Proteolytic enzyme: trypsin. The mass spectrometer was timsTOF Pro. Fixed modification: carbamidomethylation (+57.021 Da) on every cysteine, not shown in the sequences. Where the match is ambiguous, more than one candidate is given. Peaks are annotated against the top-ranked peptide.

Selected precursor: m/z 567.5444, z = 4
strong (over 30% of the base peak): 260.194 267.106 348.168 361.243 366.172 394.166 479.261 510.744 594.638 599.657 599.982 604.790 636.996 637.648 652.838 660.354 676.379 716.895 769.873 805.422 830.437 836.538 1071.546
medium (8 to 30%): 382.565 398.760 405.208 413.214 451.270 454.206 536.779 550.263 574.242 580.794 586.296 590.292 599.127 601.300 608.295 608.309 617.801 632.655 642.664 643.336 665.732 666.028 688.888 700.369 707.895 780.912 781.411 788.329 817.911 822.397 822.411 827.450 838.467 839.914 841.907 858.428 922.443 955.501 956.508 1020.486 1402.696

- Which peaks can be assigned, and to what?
  260.194 [y2], 361.243 [y3], 676.379 [y6], 805.422 [y7], 780.912 [y13^2+], 830.437 [y14^2+], 599.657 [y15^3+], 642.664 [y16^3+], 608.309 [b5], 839.914 [b14^2+], 590.292 [b5-18], 366.172 [internal EHV], 781.411 [y13^2+ isotope]

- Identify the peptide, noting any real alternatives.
  EVLEHVEPLRPYESLDTLK
Match confidence: confident, 99%
Close rivals: none in contention

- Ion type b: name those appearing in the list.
  b5 and b14.

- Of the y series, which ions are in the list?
  y2, y3, y6, y7, y13, y14, y15 and y16.